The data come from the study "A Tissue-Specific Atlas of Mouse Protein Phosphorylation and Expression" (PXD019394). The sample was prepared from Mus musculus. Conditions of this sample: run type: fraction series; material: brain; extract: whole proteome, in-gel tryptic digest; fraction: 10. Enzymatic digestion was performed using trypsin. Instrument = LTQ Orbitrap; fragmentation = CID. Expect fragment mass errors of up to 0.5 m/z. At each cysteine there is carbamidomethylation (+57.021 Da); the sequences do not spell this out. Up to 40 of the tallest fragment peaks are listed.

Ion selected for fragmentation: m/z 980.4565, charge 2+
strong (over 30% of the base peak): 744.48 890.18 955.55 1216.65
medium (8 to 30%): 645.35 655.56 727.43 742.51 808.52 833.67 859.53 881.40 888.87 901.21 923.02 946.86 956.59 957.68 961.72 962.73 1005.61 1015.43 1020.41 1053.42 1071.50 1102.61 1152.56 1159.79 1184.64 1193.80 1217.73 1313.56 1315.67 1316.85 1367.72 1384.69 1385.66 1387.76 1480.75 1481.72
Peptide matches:
1. QDSNEAVGGFFSQIGQLY	90%
Elemental formula: C87H126N22O30
Calculated mass: 1958.9010 Da
Explained intensity: 46%
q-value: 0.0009
Protein match: Glioblastoma amplified sequence (Nipsnap2, Q7TMG8)
Annotation: 808.52 (y7), 955.55 (y8), 1102.61 (y9), 1159.79 (y10), 1216.65 (y11), 1315.67 (y12), 645.35 (b6), 744.48 (b7), 1005.61 (b10), 1152.56 (b11), 1367.72 (b13), 1480.75 (b14), 727.43 (b7-17), 956.59 (y8 iso1), 1217.73 (y11 iso1), 1316.85 (y12 iso1), 1481.72 (b14 iso1)